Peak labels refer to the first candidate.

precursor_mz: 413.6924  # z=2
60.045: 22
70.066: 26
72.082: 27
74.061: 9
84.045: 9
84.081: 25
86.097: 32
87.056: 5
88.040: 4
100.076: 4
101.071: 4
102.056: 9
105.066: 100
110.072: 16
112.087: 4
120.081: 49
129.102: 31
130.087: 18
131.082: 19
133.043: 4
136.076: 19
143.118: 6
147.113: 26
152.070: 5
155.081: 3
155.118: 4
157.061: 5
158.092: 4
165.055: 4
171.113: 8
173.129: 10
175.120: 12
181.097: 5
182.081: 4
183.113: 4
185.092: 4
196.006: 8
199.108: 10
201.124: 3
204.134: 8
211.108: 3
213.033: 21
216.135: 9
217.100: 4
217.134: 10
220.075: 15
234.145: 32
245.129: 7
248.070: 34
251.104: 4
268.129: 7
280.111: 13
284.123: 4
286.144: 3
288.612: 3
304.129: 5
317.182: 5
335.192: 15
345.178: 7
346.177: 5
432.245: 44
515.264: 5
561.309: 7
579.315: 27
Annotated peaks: y(1) = 147.113, y(2) = 234.145, y(3) = 335.192, y(4) = 432.245, y(5) = 579.315, b(2) = 248.070, y(1)-H2O = 129.102, y(1)-NH3 = 130.087, y(2)-H2O = 216.135, y(3)-H2O = 317.182, y(5)-H2O = 561.309, a(1) = 60.045, a(2) = 220.075, internal FPT = 346.177, immonium P = 70.066, immonium T = 74.061, immonium K-NH3 = 84.081, immonium F = 120.081, immonium C(cam) = 133.043
Candidate peptides:
* SC[Carbamidomethyl]FPTSK (99%)
Elemental formula: C35H55N9O12S; Precursor mass error: +1.4 ppm; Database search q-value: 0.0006; Organism: Caenorhabditis elegans; Observed mass: 825.370 Da

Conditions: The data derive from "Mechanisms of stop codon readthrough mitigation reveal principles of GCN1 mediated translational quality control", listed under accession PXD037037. Species listed for the study: Caenorhabditis elegans and Homo sapiens. Enzymatic digestion was performed using trypsin. The instrument was Q Exactive HF, and the fragmentation method was HCD.